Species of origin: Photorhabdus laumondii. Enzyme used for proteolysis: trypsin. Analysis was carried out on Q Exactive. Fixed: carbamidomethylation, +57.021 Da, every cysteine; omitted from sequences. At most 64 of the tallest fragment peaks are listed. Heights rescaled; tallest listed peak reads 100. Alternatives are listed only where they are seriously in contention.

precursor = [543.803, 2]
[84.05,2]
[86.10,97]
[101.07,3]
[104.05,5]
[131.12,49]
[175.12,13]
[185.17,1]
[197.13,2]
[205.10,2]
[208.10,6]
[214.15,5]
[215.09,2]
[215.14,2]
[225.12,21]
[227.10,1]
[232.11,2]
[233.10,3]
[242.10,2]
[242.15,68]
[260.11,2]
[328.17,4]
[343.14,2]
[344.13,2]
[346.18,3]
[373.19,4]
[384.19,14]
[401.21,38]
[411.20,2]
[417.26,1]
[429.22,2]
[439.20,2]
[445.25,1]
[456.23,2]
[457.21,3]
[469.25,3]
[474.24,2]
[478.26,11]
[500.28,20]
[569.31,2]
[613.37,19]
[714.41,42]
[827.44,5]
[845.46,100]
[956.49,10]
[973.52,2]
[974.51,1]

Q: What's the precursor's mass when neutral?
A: The neutral mass is 1085.591 Da, from (m/z − 1.00728) × 2.

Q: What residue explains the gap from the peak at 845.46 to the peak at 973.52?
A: Measured gap 128.06 versus residue mass 128.06: a match to glutamine (Q).

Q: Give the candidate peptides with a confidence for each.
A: LQMTLVPER
Reliability: secure
Lower-ranked matches: nothing close

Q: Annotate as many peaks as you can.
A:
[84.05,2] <immonium E-H2O>
[86.10,97] <immonium L/I>
[101.07,3] <immonium Q>
[104.05,5] <immonium M>
[131.12,49] <?>
[175.12,13] <y1>
[185.17,1] <?>
[197.13,2] <internal VP>
[205.10,2] <internal MT-CO>
[208.10,6] <?>
[214.15,5] <a2>
[215.09,2] <internal MT-H2O>
[215.14,2] <internal TL>
[225.12,21] <b2-NH3>
[227.10,1] <internal PE>
[232.11,2] <internal QM-CO>
[233.10,3] <internal MT>
[242.10,2] <?>
[242.15,68] <b2>
[260.11,2] <internal QM>
[328.17,4] <internal MTL-H2O>
[343.14,2] <?>
[344.13,2] <?>
[346.18,3] <internal MTL>
[373.19,4] <b3>
[384.19,14] <y3-NH3>
[401.21,38] <y3>
[411.20,2] <?>
[417.26,1] <?>
[429.22,2] <?>
[439.20,2] <?>
[445.25,1] <internal MTLV>
[456.23,2] <b4-H2O>
[457.21,3] <b4-NH3>
[469.25,3] <?>
[474.24,2] <b4>
[478.26,11] <y8-H2O(2+)>
[500.28,20] <y4>
[569.31,2] <b5-H2O>
[613.37,19] <y5>
[714.41,42] <y6>
[827.44,5] <y7-H2O>
[845.46,100] <y7>
[956.49,10] <y8-NH3>
[973.52,2] <y8>
[974.51,1] <y8 M+1>

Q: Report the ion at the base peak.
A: m/z 845.46: y7, the last 7 residues (MTLVPER), charge 1+.